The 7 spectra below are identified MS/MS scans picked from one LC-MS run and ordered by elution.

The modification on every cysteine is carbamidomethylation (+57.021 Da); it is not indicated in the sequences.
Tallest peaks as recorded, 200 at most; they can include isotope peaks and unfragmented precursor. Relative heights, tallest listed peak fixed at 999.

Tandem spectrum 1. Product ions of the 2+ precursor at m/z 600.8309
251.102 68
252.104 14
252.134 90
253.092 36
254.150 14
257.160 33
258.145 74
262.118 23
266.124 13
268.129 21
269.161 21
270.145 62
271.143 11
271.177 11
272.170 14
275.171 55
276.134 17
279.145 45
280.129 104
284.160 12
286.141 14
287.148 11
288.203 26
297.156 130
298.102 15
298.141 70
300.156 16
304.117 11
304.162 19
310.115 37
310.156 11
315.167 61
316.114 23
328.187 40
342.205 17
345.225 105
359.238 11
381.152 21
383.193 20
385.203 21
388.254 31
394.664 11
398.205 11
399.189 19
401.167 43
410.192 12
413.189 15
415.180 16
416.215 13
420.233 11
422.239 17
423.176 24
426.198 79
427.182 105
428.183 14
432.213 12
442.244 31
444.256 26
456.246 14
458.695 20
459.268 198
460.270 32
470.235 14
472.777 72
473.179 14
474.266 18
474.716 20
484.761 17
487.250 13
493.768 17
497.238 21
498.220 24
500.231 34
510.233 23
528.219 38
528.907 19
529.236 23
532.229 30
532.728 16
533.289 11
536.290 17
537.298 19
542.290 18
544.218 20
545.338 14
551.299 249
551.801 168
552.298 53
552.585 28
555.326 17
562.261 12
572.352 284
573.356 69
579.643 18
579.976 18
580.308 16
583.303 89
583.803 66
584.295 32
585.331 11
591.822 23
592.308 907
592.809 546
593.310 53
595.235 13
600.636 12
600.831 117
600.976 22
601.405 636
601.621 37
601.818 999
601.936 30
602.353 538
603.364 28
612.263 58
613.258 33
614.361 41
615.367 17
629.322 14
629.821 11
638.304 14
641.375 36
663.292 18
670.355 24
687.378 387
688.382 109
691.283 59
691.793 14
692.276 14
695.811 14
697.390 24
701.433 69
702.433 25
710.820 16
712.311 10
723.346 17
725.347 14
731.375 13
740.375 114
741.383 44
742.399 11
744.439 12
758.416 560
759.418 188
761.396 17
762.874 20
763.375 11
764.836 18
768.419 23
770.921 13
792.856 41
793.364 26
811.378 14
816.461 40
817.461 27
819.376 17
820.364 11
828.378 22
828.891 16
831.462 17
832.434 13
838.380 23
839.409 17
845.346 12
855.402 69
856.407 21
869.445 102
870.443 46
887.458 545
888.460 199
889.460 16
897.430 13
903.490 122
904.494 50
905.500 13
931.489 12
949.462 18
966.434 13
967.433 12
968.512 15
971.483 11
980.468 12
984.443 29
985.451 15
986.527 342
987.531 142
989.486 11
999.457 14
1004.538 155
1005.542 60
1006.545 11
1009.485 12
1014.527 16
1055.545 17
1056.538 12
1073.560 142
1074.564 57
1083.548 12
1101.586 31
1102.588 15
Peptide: VPTSDVGSVLAR
Posterior probability: 0.90
Bond coverage: 7 of 11
Source protein: Alpha-2-macroglobulin (MXAN_0585, Q1DES0)
Location: 624-635
Neutral mass: 1199.647 Da
Order not shown by the fragments: V6-G7, S8-V9, L10-R12
Identified fragments:
ion	m/z
y3	359.238
y5	545.338
y7	701.433
y8	816.461
y9	903.490
y10	1004.538
y11	1101.586
y11 2+	551.299
b4	385.203
b5	500.231
y6-NH3	585.331
y10-H2O	986.527
y10-H2O 2+	493.768
y11-H2O 2+	542.290
b7-H2O	638.304
b8-H2O	725.347
precursor-H2O 2+	591.822
precursor 2+	600.831
y11 2+ M+1	551.801
y11 2+ M+2	552.298
y7 M+1	702.433
y8 M+1	817.461
y9 M+1	904.494
y9 M+2	905.500
y10-H2O M+1	987.531
y10 M+1	1005.542
y10 M+2	1006.545
y11 M+1	1102.588

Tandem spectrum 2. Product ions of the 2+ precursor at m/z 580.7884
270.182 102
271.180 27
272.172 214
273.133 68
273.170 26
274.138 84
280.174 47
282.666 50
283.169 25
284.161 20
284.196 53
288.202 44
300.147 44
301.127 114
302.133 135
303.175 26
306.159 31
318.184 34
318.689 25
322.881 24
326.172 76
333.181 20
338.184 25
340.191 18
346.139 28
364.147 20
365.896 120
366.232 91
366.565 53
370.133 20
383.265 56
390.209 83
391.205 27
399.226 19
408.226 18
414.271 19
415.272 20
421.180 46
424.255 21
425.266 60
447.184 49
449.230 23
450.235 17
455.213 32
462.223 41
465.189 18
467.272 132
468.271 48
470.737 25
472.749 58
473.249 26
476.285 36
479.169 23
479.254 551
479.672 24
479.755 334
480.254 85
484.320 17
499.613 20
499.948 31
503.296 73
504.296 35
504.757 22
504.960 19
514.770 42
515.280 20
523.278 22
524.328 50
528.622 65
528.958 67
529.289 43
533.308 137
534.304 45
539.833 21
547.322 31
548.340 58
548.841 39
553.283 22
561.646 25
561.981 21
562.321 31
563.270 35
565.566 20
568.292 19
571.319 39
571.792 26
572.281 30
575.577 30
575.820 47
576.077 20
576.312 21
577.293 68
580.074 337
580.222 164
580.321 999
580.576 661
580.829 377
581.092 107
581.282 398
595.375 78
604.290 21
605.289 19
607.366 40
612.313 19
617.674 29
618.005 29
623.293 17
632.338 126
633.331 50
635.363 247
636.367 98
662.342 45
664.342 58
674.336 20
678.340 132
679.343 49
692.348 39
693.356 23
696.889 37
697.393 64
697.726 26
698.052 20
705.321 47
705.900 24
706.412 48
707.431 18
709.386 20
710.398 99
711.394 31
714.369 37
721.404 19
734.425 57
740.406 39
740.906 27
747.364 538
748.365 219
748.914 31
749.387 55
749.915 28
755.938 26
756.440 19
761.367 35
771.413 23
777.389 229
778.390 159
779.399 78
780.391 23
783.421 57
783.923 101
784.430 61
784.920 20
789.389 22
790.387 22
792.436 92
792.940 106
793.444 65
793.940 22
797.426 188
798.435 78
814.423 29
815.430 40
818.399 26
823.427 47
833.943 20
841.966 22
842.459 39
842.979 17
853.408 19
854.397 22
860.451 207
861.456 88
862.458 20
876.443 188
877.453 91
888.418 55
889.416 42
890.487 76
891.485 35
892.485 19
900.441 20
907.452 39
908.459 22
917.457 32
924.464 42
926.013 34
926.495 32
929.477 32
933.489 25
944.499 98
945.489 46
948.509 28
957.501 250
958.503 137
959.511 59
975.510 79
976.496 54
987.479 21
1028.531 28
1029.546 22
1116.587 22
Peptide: DTFSDAVHLR
Posterior probability: 0.90
Bond coverage: 8 of 9
Neutral mass: 1159.562 Da
Order not shown by the fragments: L9-R10
Identified fragments:
ion	m/z
y2	288.202
y3	425.266
y4	524.328
y5	595.375
y6	710.398
y7	797.426
y8	944.499
y8 2+	472.749
y9 2+	523.278
b3	364.147
y2-NH3	271.180
y7-NH3	780.391
y7-H2O 2+	390.209
y8-H2O	926.495
y9-NH3	1028.531
y9-NH3 2+	514.770
b3-H2O	346.139
precursor-H2O 2+	571.792
precursor-NH3 2+	572.281
y8 2+ M+1	473.249
y7 M+1	798.435
Probable co-eluting peptide: ALVVDDSLTAR [z=2] - b3 284.196, b4 383.265, y5 547.322, y8 876.443, y9 975.510

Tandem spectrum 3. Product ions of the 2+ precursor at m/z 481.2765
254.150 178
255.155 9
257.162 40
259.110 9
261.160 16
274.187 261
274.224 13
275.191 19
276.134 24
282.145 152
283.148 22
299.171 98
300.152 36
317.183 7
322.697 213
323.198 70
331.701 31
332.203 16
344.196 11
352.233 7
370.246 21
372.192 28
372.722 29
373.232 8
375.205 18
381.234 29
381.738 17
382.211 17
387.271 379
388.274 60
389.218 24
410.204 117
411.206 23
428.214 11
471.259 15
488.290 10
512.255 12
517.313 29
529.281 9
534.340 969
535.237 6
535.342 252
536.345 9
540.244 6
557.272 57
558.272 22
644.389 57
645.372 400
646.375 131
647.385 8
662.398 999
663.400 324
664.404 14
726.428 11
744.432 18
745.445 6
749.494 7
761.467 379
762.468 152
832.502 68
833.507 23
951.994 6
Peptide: EAVQFLVR
Posterior probability: 0.99
Bond coverage: 6 of 7
Neutral mass: 960.538 Da
Order not shown by the fragments: V7-R8
Identified fragments:
ion	m/z
y2	274.187
y3	387.271
y4	534.340
y5	662.398
y5 2+	331.701
y6	761.467
y6 2+	381.234
y7	832.502
b3	300.152
b4	428.214
y2-NH3	257.162
y3-NH3	370.246
y4-NH3	517.313
y5-NH3	645.372
y6-NH3 2+	372.722
b3-H2O	282.145
b4-H2O	410.204
b5-H2O	557.272
int(FL)	261.160
int(QF)	276.134
int(AVQ)	299.171
int(VQF)	375.205
int(QFL)	389.218
int(VQFL)	488.290
y2 M+1	275.191
b3-H2O M+1	283.148
y5 2+ M+1	332.203
y6 2+ M+1	381.738
y3 M+1	388.274
b4-H2O M+1	411.206
y4 M+1	535.342
y4 M+2	536.345
b5-H2O M+1	558.272
y5-NH3 M+1	646.375
y5 M+1	663.400
y5 M+2	664.404
y6 M+1	762.468
y7 M+1	833.507

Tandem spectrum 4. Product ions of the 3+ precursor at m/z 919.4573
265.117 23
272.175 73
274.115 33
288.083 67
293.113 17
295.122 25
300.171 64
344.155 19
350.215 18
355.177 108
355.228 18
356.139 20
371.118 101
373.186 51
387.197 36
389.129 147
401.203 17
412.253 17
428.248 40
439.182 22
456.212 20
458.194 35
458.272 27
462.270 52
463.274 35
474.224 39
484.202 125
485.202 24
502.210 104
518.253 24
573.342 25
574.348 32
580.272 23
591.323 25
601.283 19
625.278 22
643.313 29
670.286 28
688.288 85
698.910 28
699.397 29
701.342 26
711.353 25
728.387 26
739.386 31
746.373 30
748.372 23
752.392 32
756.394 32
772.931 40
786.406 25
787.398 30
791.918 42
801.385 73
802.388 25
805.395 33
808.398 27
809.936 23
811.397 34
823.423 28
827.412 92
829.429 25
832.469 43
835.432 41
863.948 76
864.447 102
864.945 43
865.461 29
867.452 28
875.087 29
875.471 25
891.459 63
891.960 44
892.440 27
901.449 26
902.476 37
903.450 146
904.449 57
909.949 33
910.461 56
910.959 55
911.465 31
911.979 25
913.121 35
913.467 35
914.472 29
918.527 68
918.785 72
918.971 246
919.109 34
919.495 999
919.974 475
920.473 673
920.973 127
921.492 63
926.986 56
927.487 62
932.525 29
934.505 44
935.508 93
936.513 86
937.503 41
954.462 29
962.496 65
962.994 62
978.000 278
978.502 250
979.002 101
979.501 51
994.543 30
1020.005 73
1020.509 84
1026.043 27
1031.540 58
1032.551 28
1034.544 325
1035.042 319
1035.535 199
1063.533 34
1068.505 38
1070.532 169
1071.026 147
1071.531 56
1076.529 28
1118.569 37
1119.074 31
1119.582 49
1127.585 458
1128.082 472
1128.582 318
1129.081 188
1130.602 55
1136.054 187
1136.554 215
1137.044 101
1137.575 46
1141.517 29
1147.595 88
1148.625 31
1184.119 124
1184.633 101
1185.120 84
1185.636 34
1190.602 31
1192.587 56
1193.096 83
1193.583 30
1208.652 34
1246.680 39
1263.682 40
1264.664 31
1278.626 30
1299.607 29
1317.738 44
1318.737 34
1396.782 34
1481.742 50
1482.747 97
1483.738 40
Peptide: VSWLMTDAAYQNFVVKPNAQNFGR
Posterior probability: 0.90
Bond coverage: 11 of 23
Neutral mass: 2755.350 Da
Order not shown by the fragments: V1-W3, Q11-V14, P17-R24
Identified fragments:
ion	m/z
y8	903.450
y9	1031.540
y10	1130.602
y14 2+	809.936
y15 2+	891.459
y16 2+	926.986
y17 2+	962.496
y18 2+	1020.005
y19 2+	1070.532
y20 2+	1136.054
y21 2+	1192.587
b3	373.186
b3-H2O	355.177
precursor-H2O 3+	913.467
y15 2+ M+1	891.960
y8 M+1	904.449
y16 2+ M+1	927.487
y17 2+ M+1	962.994
y18 2+ M+1	1020.509
y9 M+1	1032.551
y19 2+ M+1	1071.026
y19 2+ M+2	1071.531
y20 2+ M+1	1136.554
y21 2+ M+1	1193.096
Probable co-eluting peptide: DGDTLWLDLGSGAHAVTDVTFRPPSK [z=3] - b3 288.083, b4 389.129, y4 428.248, y7 832.469, y11 1246.680

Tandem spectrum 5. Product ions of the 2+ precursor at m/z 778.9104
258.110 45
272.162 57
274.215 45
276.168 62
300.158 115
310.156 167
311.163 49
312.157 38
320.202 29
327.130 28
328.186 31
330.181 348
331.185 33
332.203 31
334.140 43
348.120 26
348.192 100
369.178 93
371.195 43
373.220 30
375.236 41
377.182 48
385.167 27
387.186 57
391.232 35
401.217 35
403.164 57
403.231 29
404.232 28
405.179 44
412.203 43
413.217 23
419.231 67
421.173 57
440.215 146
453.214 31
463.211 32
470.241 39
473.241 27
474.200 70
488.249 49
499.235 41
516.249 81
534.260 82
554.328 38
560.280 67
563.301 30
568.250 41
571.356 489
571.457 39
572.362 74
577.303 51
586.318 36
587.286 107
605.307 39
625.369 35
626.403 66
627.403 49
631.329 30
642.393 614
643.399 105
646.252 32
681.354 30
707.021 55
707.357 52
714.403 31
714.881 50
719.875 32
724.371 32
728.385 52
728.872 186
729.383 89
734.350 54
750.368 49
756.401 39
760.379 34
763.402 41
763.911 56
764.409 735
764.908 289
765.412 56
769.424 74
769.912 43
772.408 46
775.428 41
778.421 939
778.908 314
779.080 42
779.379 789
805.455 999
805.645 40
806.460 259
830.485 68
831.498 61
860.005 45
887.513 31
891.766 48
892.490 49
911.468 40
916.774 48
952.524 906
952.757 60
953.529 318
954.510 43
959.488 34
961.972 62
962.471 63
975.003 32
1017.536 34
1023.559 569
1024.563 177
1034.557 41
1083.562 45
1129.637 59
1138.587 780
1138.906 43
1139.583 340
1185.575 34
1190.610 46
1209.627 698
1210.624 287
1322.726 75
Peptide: FSIADAFYAPVVTR
Posterior probability: 0.99
Bond coverage: 9 of 13
Neutral mass: 1555.806 Da
Order not shown by the fragments: F1-I3, P10-V11, T13-R14
Identified fragments:
ion	m/z
y2	276.168
y3	375.236
y5	571.356
y6	642.393
y7	805.455
y7 2+	403.231
y8	952.524
y9	1023.559
y10	1138.587
y11	1209.627
b3	348.192
b4	419.231
b5	534.260
y5-NH3	554.328
y6-NH3	625.369
b3-H2O	330.181
b4-H2O	401.217
b5-H2O	516.249
b6-H2O	587.286
b7-H2O	734.350
a4	391.232
precursor 2+	778.908
int(ADA)	258.110
int(SIA)	272.162
int(IAD)	300.158
int(DAF)	334.140
int(IADA)	371.195
int(SIAD)	387.186
int(ADAF)	405.179
int(AFYA)	453.214
b3-H2O M+1	331.185
y5 M+1	572.362
y6 M+1	643.399
y7 M+1	806.460
y8 M+1	953.529
y9 M+1	1024.563
y10 M+1	1139.583
y11 M+1	1210.624

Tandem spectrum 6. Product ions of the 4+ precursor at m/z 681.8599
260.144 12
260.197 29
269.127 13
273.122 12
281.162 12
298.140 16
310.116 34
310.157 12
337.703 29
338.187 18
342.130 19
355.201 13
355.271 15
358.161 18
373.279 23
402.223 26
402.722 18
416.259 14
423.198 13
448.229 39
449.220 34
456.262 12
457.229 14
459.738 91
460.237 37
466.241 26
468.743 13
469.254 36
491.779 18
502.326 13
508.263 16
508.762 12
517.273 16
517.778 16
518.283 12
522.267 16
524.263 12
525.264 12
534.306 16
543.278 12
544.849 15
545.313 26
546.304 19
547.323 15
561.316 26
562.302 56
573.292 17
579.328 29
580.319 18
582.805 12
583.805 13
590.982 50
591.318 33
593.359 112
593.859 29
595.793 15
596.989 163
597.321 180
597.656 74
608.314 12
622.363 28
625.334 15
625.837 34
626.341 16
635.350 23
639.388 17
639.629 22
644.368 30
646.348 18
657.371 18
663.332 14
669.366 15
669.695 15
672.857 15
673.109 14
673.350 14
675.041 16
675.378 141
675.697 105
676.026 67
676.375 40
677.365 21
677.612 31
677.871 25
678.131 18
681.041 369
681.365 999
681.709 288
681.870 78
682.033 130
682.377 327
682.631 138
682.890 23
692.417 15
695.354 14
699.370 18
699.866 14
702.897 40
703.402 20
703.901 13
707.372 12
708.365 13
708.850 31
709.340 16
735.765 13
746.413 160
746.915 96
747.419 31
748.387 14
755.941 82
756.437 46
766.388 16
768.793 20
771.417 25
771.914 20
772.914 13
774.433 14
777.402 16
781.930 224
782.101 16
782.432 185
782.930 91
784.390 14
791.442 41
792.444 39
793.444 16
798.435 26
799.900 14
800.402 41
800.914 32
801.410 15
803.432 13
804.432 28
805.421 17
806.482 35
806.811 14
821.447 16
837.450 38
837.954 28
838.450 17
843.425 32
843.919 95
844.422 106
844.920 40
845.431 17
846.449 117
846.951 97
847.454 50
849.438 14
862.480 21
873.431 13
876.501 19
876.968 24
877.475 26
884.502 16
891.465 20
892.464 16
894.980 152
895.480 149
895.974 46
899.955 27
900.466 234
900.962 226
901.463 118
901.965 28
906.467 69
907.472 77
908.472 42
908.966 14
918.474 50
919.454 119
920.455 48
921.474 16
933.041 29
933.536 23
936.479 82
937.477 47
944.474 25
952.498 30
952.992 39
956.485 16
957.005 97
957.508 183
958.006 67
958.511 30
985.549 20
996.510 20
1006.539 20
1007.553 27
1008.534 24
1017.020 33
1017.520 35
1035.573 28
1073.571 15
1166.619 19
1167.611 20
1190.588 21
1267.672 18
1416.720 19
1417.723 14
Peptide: QLSHILEDPEASSNDRFVALELLK
Posterior probability: 0.90
Bond coverage: 13 of 23
Neutral mass: 2723.410 Da
Order not shown by the fragments: Q1-H4, S13-D15, R16-L20, L23-K24
Identified fragments:
ion	m/z
y2	260.197
y3	373.279
y4	502.326
y9 2+	544.849
y12 2+	702.897
y13 2+	746.413
y14 2+	781.930
y15 2+	846.449
y16 2+	894.980
y16 3+	596.989
y17 2+	952.498
y18 2+	1017.020
b4	466.241
b5	579.328
b6	692.417
b7	821.447
b8	936.479
b8 2+	468.743
b9 2+	517.273
y10-H2O 2+	593.359
y15-H2O 2+	837.450
b4-H2O	448.229
b4-NH3	449.220
b5-H2O	561.316
b5-NH3	562.302
b5-H2O 2+	281.162
b6-NH3	675.378
b6-H2O 2+	337.703
b7-NH3	804.432
b7-H2O 2+	402.223
b8-H2O	918.474
b8-NH3	919.454
b8-H2O 2+	459.738
b9-H2O 2+	508.263
precursor-H2O 4+	677.365
precursor-NH3 4+	677.612
int(PEA)	298.140
int(EDP)	342.130
int(LED)	358.161
b7-H2O 2+ M+1	402.722
b8-H2O 2+ M+1	460.237
b9-H2O 2+ M+1	508.762
b9 2+ M+1	517.778
b9 2+ M+2	518.283
y10-H2O 2+ M+1	593.859
y16 3+ M+1	597.321
y16 3+ M+2	597.656
b6-NH3 M+1	676.375
y12 2+ M+1	703.402
y12 2+ M+2	703.901
y13 2+ M+1	746.915
y13 2+ M+2	747.419
y14 2+ M+1	782.432
y14 2+ M+2	782.930
y15-H2O 2+ M+1	837.954
y15-H2O 2+ M+2	838.450
y15 2+ M+1	846.951
y15 2+ M+2	847.454
y16 2+ M+1	895.480
y16 2+ M+2	895.974
b8-NH3 M+1	920.455
b8 M+1	937.477
y17 2+ M+1	952.992
y18 2+ M+1	1017.520
Probable co-eluting peptide: KLLSGQFTMKDFVEQIR [z=3] - b3 355.271, y3 416.259, y6 791.442, y7 906.467, b9 1006.539

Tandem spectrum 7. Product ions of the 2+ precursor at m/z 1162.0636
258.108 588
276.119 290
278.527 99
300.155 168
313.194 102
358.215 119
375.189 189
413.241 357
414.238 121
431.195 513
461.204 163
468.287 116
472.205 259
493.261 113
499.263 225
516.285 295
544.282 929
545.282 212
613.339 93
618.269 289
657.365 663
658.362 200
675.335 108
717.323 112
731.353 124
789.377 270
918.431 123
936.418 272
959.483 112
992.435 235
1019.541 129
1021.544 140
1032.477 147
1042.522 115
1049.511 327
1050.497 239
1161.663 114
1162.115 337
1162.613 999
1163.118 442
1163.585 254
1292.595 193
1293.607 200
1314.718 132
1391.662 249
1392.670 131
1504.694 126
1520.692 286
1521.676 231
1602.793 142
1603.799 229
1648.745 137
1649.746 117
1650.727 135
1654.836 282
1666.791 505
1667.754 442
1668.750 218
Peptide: MLADLIPTFDTINM(+15.99)IGGEVEQ
Posterior probability: 0.90
Bond coverage: 8 of 20
Source protein: NADH-quinone oxidoreductase subunit D (nuoD, Q1D8S7)
Location: 395-415
Neutral mass: 2322.113 Da
Order not shown by the fragments: M1-D4, P7-I12, N13-M14, G16-E18, E20-Q21
Identified fragments:
ion	m/z
y2	276.119
y3	375.189
y6	618.269
y7	731.353
y9	992.435
y15	1666.791
b4	431.195
b5	544.282
b6	657.365
y2-H2O	258.108
y15-H2O	1648.745
a5	516.285
int(LAD)	300.155
int(LADL)	413.241
int(PTFD)	461.204
int(PTFDTI)	675.335
b5 M+1	545.282
y15-H2O M+1	1649.746

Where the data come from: Organism: Myxococcus xanthus. The study asks how the diguanylate cyclase DmxA is recruited to the cell division site in Myxococcus xanthus and how its cytokinesis-timed c-di-GMP burst yields phenotypically similar daughter cells. Proximity labelling with miniTurbo-tagged baits (DmxA, FtsK) versus an sfGFP-miniTurbo control was used in cephalexin-treated cells to find divisome partners. Sample conditions: material: cells; treatment: biotin 100 µM and cephalexin 35 µg/ml; time: 4 h; medium: 1% CTT liquid medium; extract: streptavidin enrichment of biotinylated proteins, on-bead tryptic digest. Peptides were produced with trypsin as the protease. Acquisition details: instrument Orbitrap Exploris 480, fragmentation HCD.